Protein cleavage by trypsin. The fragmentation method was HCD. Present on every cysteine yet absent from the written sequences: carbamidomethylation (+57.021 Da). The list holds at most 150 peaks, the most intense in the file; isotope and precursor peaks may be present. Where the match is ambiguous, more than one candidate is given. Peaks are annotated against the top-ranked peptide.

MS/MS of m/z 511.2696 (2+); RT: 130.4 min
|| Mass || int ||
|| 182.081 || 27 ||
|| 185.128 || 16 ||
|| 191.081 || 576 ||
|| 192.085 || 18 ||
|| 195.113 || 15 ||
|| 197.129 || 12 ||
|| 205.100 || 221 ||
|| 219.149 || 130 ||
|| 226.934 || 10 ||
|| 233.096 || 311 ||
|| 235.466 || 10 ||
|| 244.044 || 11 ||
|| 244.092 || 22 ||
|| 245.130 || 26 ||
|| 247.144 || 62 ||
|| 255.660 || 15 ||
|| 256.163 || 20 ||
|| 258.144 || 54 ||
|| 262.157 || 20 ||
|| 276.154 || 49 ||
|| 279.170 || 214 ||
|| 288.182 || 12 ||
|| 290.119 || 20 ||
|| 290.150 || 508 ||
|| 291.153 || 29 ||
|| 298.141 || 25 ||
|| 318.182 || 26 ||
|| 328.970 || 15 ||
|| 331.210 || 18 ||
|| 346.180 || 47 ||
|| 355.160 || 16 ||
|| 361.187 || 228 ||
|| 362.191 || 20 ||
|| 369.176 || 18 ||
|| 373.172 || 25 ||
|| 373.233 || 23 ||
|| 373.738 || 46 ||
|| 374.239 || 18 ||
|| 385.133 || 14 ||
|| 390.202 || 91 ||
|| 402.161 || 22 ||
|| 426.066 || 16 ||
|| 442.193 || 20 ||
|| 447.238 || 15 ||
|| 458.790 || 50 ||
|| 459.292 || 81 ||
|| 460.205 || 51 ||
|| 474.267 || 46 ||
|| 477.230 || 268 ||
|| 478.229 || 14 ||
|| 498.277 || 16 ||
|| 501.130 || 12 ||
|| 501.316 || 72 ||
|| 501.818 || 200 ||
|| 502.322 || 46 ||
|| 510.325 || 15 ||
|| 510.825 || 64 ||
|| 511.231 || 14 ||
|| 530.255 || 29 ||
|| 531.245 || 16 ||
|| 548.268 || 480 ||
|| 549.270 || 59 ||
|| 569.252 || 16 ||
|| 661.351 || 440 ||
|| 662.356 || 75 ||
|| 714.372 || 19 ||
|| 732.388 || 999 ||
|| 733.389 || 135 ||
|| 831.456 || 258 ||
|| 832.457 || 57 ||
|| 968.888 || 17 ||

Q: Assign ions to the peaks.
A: 276.154 -> y2 +EK, 390.202 -> y3 +N, 477.230 -> y4 +S, 548.268 -> y5 +A, 661.351 -> y6 +L, 732.388 -> y7 +A, 831.456 -> y8 +V, 191.081 -> b1 +[Carbamyl]-F, 290.150 -> b2 +V, 361.187 -> b3 +A, 474.267 -> b4 +L, 258.144 -> y2-18, 373.172 -> y3-17, 460.205 -> y4-17, 530.255 -> y5-18, 531.245 -> y5-17, 714.372 -> y7-18, 262.157 -> a2, 185.128 -> internal-AL, 244.092 -> internal-NE, 256.163 -> internal-ALA, 402.161 -> internal-ASNE, 192.085 -> b1+i, 291.153 -> b2+i, 362.191 -> b3+i, 478.229 -> y4+i, 549.270 -> y5+i, 662.356 -> y6+i, 733.389 -> y7+i, 832.457 -> y8+i

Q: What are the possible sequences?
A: [Carbamyl]-FVALASNEK - very strong, 99%

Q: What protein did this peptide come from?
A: DNA fragmentation factor subunit alpha (DFFA, O00273), residues 85 to 93.

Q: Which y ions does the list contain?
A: y2, y3, y4, y5, y6, y7 and y8.

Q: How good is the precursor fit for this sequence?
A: Calculated m/z 511.2693 implies an error of +0.6 ppm.

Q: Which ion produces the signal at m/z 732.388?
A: The peak at m/z 732.388 is y7: the last 7 residues (ALASNEK), charge 1+.